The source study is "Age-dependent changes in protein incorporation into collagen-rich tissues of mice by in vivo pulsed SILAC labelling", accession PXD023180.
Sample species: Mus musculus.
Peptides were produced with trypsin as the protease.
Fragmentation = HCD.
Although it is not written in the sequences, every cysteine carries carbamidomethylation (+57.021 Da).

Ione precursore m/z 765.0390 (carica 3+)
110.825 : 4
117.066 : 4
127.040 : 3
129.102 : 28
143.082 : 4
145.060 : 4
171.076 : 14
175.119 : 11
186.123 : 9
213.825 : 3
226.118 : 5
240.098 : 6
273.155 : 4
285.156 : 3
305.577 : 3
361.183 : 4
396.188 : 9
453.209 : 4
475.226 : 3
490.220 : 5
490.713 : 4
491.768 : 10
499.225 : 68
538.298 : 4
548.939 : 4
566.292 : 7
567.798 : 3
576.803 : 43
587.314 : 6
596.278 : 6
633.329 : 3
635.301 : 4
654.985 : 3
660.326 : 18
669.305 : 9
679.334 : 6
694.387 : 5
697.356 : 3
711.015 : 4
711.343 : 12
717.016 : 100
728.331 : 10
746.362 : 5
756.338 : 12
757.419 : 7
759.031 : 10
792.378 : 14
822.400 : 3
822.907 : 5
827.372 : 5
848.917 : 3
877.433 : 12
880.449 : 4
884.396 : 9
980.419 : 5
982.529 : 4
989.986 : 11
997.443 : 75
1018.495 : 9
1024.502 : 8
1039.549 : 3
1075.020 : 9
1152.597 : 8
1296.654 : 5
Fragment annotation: 175.119 = y1 +R | 361.183 = y3 +GE | 475.226 = y4 +N | 669.305 = y6 +GH | 756.338 = y7 +S | 827.372 = y8 +A | 884.396 = y9 +G | 997.443 = y10 +P(ox) | 499.225 = y10^2+ | 635.301 = y13^2+ +SGK | 728.331 = y15^2+ +GE | 792.378 = y16^2+ +K | 848.917 = y17^2+ +I | 877.433 = y18^2+ +G | 989.986 = y20^2+ +PQ | 1018.495 = y21^2+ +G | 679.334 = y21^3+ | 1075.020 = y22^2+ +P(ox) | 717.016 = y22^3+ | 145.060 = b2 +GS | 1024.502 = b11 | 1296.654 = b14 +SGK | 980.419 = y10-NH3 | 490.220 = y10-H2O^2+ | 490.713 = y10-NH3^2+ | 240.098 = b3-H2O | 117.066 = a2 | 759.031 = p-H2O^3+ | 143.082 = int. P(ox)G-CO | 171.076 = int. P(ox)G | 186.123 = int. KG | 226.118 = int. PQ | 273.155 = int. SGK | 396.188 = int. P(ox)GPQ | 453.209 = int. P(ox)GPQG | 566.292 = int. P(ox)GPQGI
Suggested sequence: GSP(ox)GPQGIKGESGKP(ox)GASGHNGER (75%)